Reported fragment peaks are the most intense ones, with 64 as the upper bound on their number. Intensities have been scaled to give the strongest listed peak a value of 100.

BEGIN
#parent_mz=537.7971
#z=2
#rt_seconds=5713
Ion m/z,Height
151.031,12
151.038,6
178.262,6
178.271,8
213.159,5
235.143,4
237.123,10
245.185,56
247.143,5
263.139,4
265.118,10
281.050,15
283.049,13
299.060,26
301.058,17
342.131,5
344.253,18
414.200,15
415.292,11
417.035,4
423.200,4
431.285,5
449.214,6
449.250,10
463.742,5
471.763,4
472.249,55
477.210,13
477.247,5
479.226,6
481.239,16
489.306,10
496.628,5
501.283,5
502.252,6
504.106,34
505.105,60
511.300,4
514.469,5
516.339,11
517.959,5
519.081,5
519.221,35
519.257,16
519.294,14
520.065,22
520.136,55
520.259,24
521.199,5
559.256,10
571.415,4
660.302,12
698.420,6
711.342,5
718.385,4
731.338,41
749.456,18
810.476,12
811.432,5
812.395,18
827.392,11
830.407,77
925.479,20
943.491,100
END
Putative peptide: TYFFTAVLI (0.99)
Modifications: none
Theoretical neutral mass: 1073.5797 Da
Backbone bonds with an ion: 6 of 8
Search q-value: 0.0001
Measured neutral mass: 1073.580 Da
Residues whose order the peaks leave open: T1-Y2
What each peak is: [(237.12, "a_2"), (245.19, "y_2"), (265.12, "b_2"), (344.25, "y_3"), (415.29, "y_4"), (516.34, "y_5"), (559.26, "b_4"), (660.30, "b_5"), (731.34, "b_6"), (810.48, "y_7"), (812.40, "b_7-H2O"), (830.41, "b_7"), (925.48, "b_8-H2O"), (943.49, "b_8")]

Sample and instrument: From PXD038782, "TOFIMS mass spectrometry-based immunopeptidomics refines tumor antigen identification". The sample was taken from Homo sapiens. Conditions of this sample: extract: HLA ligand immunoaffinity purification; method: Orbitrap Fusion Lumos DDA. Take into account that no protease digestion was applied to these peptides. Precursor fragmentation: CID.